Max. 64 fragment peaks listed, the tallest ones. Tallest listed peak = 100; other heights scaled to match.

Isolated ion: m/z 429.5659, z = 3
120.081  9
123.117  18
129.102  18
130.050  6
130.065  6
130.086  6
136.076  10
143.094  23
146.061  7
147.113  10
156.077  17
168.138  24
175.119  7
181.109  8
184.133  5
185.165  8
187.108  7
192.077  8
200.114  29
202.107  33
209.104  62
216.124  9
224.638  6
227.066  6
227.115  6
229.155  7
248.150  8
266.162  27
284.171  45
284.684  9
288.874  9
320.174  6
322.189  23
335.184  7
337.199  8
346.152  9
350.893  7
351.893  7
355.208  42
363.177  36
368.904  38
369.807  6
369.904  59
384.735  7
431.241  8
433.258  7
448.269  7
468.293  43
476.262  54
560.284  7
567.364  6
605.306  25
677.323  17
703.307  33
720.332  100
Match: [Carbamyl]-RYLEDVIAHK
Certainty: 0.85
Next best: none
Molecular formula: C57H91N17O17; Monoisotopic mass: 1285.6779 Da; Precursor mass error: -1.6 ppm; Intensity explained: 60%; Bonds covered: 9 of 9; Measured neutral mass: 1285.676 Da; Order not fixed by the main ion series: none
Fragment assignments:
147.11	y1
284.17	y2
355.21	y3
468.29	y4
567.36	y5
200.11	b1
363.18	b2
476.26	b3
605.31	b4
720.33	b5
129.10	y1-H2O
130.09	y1-NH3
266.16	y2-H2O
337.20	y3-H2O
346.15	b2-NH3
703.31	b5-NH3
335.18	a2
448.27	a3
181.11	internal AH-CO
209.10	internal AH
322.19	internal IAH
136.08	Y immonium

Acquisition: Sample from Arabidopsis thaliana. Sample details: material: seedlings; time: 10 days growth; medium: liquid half-strength Murashige and Skoog with 1% sucrose; extract: microsomal fraction, anti-GFP immunoprecipitation. The protease here was trypsin. Mass spectrometer Q Exactive HF, fragmentation HCD.